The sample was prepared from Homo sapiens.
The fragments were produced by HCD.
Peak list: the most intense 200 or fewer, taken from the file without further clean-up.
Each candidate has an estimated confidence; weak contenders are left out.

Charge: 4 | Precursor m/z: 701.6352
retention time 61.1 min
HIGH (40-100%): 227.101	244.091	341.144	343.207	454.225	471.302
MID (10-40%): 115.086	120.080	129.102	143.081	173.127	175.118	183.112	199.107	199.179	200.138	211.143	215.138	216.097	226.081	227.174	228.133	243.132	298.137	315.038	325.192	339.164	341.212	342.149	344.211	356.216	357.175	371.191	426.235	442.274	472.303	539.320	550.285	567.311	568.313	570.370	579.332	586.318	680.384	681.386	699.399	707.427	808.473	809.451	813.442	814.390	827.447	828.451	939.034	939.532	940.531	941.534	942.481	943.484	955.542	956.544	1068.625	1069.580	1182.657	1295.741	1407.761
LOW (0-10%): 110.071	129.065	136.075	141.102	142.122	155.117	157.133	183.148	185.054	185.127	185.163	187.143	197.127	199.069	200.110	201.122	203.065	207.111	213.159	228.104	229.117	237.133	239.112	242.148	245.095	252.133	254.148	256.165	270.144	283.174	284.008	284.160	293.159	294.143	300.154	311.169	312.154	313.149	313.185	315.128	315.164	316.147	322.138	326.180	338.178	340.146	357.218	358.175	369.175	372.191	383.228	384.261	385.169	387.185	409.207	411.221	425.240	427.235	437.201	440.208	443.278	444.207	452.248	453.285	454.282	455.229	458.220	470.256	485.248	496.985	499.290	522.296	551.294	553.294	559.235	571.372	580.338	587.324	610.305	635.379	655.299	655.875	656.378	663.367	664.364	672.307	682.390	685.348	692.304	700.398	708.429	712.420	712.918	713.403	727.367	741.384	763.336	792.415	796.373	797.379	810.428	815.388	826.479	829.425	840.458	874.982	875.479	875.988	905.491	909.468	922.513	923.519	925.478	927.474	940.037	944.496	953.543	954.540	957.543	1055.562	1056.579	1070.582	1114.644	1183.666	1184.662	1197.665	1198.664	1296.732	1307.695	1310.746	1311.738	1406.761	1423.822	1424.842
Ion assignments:
341.14 internal PEN
343.21 y3
454.23 internal NELP
680.38 y6
357.18 internal INE
942.48 b9
827.45 y7
442.27 y4
1069.58 y9
940.53 y8
200.14 b2
579.33 y5
699.40 b7
298.14 internal LDS-H2O
175.12 y1
681.39 y6 13C
567.31 internal PENIL
941.53 y8 13C
120.08 imm. F
943.48 b9 13C
356.22 internal LLE
1182.66 y10
828.45 y7 13C
813.44 b8
586.32 b6
183.11 b2-NH3
342.15 internal PEN 13C
1295.74 y11
339.16 internal INE-H2O
344.21 y3 13C
568.31 internal PENIL 13C
371.19 internal AALD
256.17 internal AAL
874.98 y15++
1070.58 y9 13C
455.23 internal NELP 13C
1183.67 y10 13C
110.07 imm. H
499.29 b5
810.43 y7-NH3
316.15 internal LDS
443.28 y4 13C
580.34 y5 13C
254.15 b3-NH3
384.26 b4
875.48 y15++ 13C
922.51 y8-H2O
300.15 internal ALD
358.18 internal INE 13C
444.21 internal SINE
387.19 internal ALDS
682.39 y6 13C2
875.99 y15++ 13C2
326.18 y3-NH3
700.40 b7 13C
1055.56 b10
944.50 b9 13C2
372.19 internal AALD 13C
485.25 internal FTHV
357.22 internal LLE 13C
470.26 internal INEL
338.18 internal THV
587.32 b6 13C
315.16 internal SIN
923.52 y8-H2O 13C
1184.66 y10 13C2
Possible sequences:
#1 KAALDSINELPENILLELFTHVPAR: 0.99
Formula: C127H207N33O38
Theoretical neutral mass: 2802.5280 Da
Cleavages seen: 18 of 24
From protein: F-box only protein 6 (FBXO6, Q9NRD1)
Position in protein: 7-31
Organism: Homo sapiens
Measured neutral mass: 2802.512 Da
Order not shown by the fragments: K1-A2, A3-L4, P11-I14, P23-A24